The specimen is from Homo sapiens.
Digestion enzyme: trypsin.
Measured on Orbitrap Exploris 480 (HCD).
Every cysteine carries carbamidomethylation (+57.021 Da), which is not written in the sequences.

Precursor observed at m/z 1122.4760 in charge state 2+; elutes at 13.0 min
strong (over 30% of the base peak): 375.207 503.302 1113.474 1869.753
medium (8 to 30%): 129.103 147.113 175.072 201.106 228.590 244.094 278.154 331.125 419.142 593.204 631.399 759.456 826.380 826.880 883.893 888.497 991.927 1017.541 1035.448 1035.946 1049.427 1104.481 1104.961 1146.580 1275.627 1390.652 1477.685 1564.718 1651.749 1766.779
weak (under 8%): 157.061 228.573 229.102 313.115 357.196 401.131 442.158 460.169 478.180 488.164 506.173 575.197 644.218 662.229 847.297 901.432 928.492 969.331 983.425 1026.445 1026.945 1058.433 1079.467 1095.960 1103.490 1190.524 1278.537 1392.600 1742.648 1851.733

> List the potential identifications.
1. SSSSEDSSSDEEEEQKKPMK (very high, 99%)

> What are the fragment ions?
y(3): 375.207
precursor-18^2: 1113.474
y(4): 503.302
b(17): 1869.753
y(14): 1651.749
y(12): 1477.685
y(13): 1564.718
y(10): 1275.627
y(14)^2+i: 826.880
y(15): 1766.779
y(18)^2+i: 1035.946
y(11): 1390.652
y(14)^2: 826.380
y(6): 759.456
y(7): 888.497
b(3)-18: 244.094
b(6): 593.204
y(17)^2: 991.927
y(9): 1146.580
y(5): 631.399
y(1)-18: 129.103
y(1): 147.113
y(18)^2: 1035.448
b(2): 175.072
y(8): 1017.541
y(15)^2: 883.893
b(4)-18: 331.125
int. SSED: 419.142
b(19)^2: 1049.427
int. PM-28: 201.106
y(2): 278.154
b(6)-18: 575.197
b(2)-18: 157.061
y(3)-18: 357.196
b(10): 969.331
b(7)-18: 662.229
b(5): 478.180
y(18)-18^2+i: 1026.945
int. PM: 229.102
b(5)-18: 460.169
y(17)-17^2: 983.425
b(17)-18: 1851.733
y(18)-18^2: 1026.445

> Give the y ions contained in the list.
y1, y2, y3, y4, y5, y6, y7, y8, y9, y10, y11, y12, y13, y14, y15, y17 and y18.

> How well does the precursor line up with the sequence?
Referenced to the computed m/z of 1122.4764, the error is -0.4 ppm.

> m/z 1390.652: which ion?
The peak at m/z 1390.652 comes from y(11), that is, the last 11 residues (DEEEEQKKPMK), charge 1+.